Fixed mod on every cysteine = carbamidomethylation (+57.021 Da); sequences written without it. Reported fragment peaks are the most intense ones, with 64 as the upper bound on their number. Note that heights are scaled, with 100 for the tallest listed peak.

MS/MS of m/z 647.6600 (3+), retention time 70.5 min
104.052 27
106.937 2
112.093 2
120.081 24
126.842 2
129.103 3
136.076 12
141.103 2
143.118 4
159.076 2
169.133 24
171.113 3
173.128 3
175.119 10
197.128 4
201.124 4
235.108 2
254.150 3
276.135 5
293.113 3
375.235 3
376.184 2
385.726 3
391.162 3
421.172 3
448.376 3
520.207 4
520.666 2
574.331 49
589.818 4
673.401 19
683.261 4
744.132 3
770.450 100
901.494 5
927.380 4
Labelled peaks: no ion series assigned
Putative peptide: no confident match
Precursor neutral mass: 1939.958 Da

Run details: The sample: organism: Treponema pedis; material: cell pellet. Digestion protease: trypsin. Spectrometer: Q Exactive.